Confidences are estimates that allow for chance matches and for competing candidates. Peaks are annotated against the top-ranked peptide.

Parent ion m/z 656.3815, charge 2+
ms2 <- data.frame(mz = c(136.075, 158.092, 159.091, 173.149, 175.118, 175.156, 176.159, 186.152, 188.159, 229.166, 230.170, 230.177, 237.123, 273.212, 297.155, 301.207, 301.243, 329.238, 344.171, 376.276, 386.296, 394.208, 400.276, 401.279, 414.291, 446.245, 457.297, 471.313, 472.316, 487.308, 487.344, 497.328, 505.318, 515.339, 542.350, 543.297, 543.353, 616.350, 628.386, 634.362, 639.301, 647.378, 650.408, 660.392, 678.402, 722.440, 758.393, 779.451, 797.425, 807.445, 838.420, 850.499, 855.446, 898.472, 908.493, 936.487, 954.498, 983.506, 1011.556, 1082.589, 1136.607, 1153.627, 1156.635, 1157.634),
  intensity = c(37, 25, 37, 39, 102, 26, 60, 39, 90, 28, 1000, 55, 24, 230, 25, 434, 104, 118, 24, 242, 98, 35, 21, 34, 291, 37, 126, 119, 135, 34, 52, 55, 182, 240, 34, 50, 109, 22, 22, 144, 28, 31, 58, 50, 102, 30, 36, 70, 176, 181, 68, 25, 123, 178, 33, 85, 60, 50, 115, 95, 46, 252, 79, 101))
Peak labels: 136.075 -> imm(Y) | 230.170 -> whole tag | 273.212 -> a1 | 301.207 -> b1 | 376.276 -> y1 | 386.296 -> a2 | 414.291 -> b2 | 487.308 -> y2-H2O | 487.344 -> a3 | 497.328 -> b3-H2O | 505.318 -> y2 | 515.339 -> b3 | 616.350 -> y3-H2O | 634.362 -> y3 | 647.378 -> precursor-H2O++ | 650.408 -> a4 | 660.392 -> b4-H2O | 678.402 -> b4 | 779.451 -> a5 | 797.425 -> y4 | 807.445 -> b5 | 898.472 -> y5 | 908.493 -> a6 | 936.487 -> b6 | 1011.556 -> y6
Best match: [+229.1629]-ALTYEEK[+229.1629]
Match confidence: confident
Elemental formula: C54[13C]8H100N10[15N]2O18; Mass error: -0.2 ppm; Matched intensity: 62%; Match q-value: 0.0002; Order not shown by the fragments: none
Likely co-fragmented peptide: [+229.1629]-VQPPAQTWR (2+, m/z 656.37): 175.118 -> y1 | 457.297 -> b2 | 722.440 -> b5 | 758.393 -> y6 | 850.499 -> b6 | 855.446 -> y7 | 983.506 -> y8

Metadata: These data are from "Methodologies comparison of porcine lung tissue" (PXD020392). Sample species: Sus scrofa domesticus. The sample: material: lung tissue; tmt mix: control and hydrogen sulfide inhalation lung samples; fraction: fraction 4. Protein cleavage by trypsin. Instrument: Orbitrap Fusion Lumos; fragmentation: HCD.